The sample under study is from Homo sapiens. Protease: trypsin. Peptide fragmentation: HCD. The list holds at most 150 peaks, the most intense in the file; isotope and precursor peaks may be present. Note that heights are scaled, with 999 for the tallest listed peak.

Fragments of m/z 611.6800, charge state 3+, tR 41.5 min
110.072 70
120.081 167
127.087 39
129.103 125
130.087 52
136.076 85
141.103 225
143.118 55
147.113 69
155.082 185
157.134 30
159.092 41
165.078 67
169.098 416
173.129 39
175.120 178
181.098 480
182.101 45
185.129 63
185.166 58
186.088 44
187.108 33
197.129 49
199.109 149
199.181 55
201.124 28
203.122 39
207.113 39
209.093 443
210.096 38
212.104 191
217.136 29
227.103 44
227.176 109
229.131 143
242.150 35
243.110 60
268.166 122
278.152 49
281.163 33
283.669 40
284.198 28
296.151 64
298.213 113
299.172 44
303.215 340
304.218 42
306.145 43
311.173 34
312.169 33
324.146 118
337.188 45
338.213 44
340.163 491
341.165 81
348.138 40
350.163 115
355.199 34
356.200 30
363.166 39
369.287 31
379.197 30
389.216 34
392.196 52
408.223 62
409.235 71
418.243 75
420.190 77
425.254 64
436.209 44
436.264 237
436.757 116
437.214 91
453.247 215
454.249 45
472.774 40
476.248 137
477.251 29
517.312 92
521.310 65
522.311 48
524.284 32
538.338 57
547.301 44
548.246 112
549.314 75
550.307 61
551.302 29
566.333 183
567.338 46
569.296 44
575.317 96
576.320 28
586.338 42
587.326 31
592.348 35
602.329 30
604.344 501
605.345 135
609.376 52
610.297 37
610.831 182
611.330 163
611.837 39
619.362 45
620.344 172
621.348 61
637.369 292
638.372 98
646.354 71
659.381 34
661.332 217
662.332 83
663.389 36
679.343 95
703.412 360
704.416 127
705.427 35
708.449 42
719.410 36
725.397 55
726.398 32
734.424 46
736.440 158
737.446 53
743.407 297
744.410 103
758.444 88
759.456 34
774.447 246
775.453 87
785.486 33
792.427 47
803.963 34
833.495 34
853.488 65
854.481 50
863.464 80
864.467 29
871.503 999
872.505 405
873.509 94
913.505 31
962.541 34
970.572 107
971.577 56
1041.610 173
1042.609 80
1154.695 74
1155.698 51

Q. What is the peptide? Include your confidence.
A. EPPGGQLLAVPAVSVDRK
Probability correct: 99%

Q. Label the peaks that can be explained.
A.
  129.103 y1-H2O
  130.087 y1-NH3
  147.113 y1
  199.109 a2
  209.093 b2-H2O
  210.096 b2-H2O iso1
  212.104 PGG internal
  227.103 b2
  243.110 GGQ internal
  268.166 AVP internal
  284.198 LAV internal
  298.213 LLA internal
  299.172 GQL internal
  303.215 y2
  304.218 y2 iso1
  306.145 b3-H2O
  340.163 PGGQ internal
  341.165 PGGQ internal iso1
  355.199 PAVS internal
  363.166 b4-H2O
  418.243 y3
  420.190 b5-H2O
  437.214 PPGGQ internal
  453.247 PGGQL internal
  454.249 PGGQL internal iso1
  517.312 y4
  521.310 y10^2+
  548.246 b6-H2O
  566.333 PGGQLL internal
  567.338 PGGQLL internal iso1
  569.296 PAVSVD internal
  586.338 y5-H2O
  604.344 y5
  605.345 y5 iso1
  661.332 b7-H2O
  662.332 b7-H2O iso1
  679.343 b7
  703.412 y6
  704.416 y6 iso1
  774.447 y7
  775.453 y7 iso1
  792.427 b8
  803.963 y16^2+
  853.488 y8-H2O
  863.464 b9
  864.467 b9 iso1
  871.503 y8
  872.505 y8 iso1
  873.509 y8 iso2
  962.541 b10
  970.572 y9
  971.577 y9 iso1
  1041.610 y10
  1042.609 y10 iso1
  1154.695 y11
  1155.698 y11 iso1

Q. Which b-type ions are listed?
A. b2, b7, b8, b9 and b10.

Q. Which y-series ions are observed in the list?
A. y1, y2, y3, y4, y5, y6, y7, y8, y9, y10, y11 and y16.

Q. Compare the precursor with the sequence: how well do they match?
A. The calculated m/z comes out at 611.6791, for an error of +1.4 ppm.